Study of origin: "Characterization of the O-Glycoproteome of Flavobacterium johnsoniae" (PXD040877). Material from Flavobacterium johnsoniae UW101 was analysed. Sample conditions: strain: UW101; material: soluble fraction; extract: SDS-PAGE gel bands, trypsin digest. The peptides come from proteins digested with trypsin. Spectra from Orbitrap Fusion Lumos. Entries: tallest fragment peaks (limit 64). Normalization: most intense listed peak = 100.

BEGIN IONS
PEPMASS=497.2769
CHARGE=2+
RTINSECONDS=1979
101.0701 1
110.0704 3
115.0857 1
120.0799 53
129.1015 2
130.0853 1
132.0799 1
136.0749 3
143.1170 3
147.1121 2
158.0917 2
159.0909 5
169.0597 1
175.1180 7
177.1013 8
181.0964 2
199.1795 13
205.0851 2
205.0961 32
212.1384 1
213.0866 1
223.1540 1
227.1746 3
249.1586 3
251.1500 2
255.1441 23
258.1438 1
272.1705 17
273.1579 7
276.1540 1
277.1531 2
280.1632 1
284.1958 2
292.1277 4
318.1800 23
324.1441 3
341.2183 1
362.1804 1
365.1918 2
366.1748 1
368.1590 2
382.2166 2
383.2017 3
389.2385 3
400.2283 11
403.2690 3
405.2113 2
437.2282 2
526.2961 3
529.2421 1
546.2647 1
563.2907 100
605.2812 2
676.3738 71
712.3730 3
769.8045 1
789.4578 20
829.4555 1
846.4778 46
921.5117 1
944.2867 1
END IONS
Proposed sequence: FGLIYQPR (confidence 99%)
PTMs: none
Calculated mass: 992.5444 Da
Intensity explained: 87%
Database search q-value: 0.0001
From protein: TonB-dependent siderophore receptor (Fjoh_2280, A5FHK7)
Residues: 485-492
Taxon: Flavobacterium johnsoniae
Measured neutral mass: 992.539 Da
Assignments: Imm-Q 101.0701, Imm-F 120.0799, Imm-Y 136.0749, y1-NH3 158.0917, y1 175.1180, a2 177.1013, int(LI-CO) 199.1795, b2 205.0961, int(LI) 227.1746, int(IY-CO) 249.1586, y2-NH3 255.1441, y2 272.1705, int(IY) 277.1531, int(GLI) 284.1958, int(YQ) 292.1277, b3 318.1800, y3-H2O 382.2166, y3-NH3 383.2017, y3 400.2283, int(IYQ) 405.2113, y4-NH3 546.2647, y4 563.2907, y5 676.3738, y6 789.4578, y7-NH3 829.4555, y7 846.4778